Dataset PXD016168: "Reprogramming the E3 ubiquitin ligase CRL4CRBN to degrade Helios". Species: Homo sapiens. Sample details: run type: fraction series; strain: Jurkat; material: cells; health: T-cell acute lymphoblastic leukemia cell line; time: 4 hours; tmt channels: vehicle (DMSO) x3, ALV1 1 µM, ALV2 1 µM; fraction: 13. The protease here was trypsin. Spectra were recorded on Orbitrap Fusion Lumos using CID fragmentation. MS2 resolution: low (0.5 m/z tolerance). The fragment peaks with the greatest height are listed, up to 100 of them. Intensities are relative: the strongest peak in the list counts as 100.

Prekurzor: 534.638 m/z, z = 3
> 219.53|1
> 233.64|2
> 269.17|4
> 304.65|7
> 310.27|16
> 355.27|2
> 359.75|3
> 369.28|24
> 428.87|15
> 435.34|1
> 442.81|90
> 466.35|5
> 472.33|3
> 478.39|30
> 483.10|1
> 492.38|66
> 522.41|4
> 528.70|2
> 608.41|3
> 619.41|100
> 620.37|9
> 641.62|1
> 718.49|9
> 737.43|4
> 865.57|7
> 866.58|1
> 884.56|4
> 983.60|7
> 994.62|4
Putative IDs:
* (+229.16)-VHAAEFVPSFLR, 0.99
Molecular formula: C73[13C]4H117N18[15N]O18; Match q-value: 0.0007
Explained peaks: b2^2 = 233.64, b3^2 = 269.17, b4^2 = 304.65, y5^2 = 310.27, y6^2 = 359.75, b5^2 = 369.28, y3 = 435.34, b6^2 = 442.81, b2 = 466.35, b7^2 = 492.38, y4 = 522.41, precursor-18^3 = 528.70, b4 = 608.41, y5 = 619.41, y5+i = 620.37, y6 = 718.49, b5 = 737.43, y7 = 865.57, b6 = 884.56, b7 = 983.60, y8 = 994.62